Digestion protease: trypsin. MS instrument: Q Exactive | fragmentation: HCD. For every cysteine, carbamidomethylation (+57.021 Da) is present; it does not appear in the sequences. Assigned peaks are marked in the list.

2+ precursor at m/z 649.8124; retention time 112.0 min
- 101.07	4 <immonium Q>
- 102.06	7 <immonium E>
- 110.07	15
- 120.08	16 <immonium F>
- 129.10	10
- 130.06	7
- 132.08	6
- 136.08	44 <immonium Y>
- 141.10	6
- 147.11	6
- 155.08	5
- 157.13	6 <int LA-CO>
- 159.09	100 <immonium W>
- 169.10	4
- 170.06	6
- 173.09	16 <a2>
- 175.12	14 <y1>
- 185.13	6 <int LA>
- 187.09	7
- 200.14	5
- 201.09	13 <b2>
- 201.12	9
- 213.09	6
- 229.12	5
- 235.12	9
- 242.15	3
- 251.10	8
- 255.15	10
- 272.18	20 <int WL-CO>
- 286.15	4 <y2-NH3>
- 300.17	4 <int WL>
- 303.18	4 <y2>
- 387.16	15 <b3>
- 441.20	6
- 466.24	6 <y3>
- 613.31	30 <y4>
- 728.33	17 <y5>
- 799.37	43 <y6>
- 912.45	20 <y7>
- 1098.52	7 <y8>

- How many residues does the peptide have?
  The peptide is 10 residues long.

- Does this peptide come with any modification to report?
  Nope.

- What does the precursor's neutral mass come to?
  1297.610 Da, which is the difference m/z − 1.00728 multiplied by 2.

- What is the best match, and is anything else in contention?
  AEWLADFYQR (prob. 99%)

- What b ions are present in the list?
  b2 and b3.

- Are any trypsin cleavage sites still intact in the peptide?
  No.

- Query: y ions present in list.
  y1, y2, y3, y4, y5, y6, y7 and y8.

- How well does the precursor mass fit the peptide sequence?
  The m/z should be 649.8118 in theory, so the error is +0.9 ppm.